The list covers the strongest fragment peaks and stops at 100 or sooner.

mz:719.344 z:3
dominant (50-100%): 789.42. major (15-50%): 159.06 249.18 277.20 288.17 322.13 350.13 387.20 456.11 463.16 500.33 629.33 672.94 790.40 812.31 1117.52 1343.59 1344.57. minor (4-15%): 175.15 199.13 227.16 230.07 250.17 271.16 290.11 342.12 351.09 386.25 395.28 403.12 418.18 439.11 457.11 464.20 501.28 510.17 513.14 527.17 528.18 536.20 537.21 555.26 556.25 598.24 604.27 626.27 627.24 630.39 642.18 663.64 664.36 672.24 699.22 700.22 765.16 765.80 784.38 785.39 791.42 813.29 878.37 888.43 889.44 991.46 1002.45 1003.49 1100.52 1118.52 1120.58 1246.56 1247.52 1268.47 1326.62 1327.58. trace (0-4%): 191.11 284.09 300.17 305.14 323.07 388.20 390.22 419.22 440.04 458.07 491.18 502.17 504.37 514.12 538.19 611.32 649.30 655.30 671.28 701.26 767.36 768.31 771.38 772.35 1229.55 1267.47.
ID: IYWYWPEDN[+0.9840]VC[+57.0215]ELVIR [90%]
Theoretical neutral mass: 2155.0085 Da; Bond coverage: 11 of 15; Protein: Titin (TTN, Q8WZ42); Order taken from the database: I1-Y2, P6-N9
Peak annotations:
immonium W: 159.06
y1: 175.15
a2: 249.18
y2-NH3: 271.16
b2: 277.20
y2: 288.17
y3: 387.20
y3 isotope: 388.20
y6 2+: 395.28
b3: 463.16
b3 isotope: 464.20
y4: 500.33
y4 isotope: 501.28
y5-H2O: 611.32
b4: 626.27
b4 isotope: 627.24
y5: 629.33
y5 isotope: 630.39
y11 2+: 672.94
y12 2+: 765.80
y6-H2O: 771.38
a5: 784.38
y6: 789.42
y6 isotope: 790.40
b5: 812.31
b5 isotope: 813.29
y7: 888.43
y7 isotope: 889.44
b15 2+: 991.46
y9-H2O: 1100.52
y10-H2O: 1229.55
b9: 1268.47
y11-H2O: 1326.62

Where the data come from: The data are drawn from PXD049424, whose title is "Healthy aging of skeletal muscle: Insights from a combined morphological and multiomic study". Material from Homo sapiens was analysed. Conditions of this sample: material: skeletal muscle biopsy; clinical group: healthy (no neuromuscular disorder); extract: whole tissue protein lysate, tryptic digest. Proteolysis was carried out with trypsin. Instrument: Orbitrap Fusion Lumos (fragmentation by HCD). Fragments were measured at unit resolution, so match them within 0.5 m/z.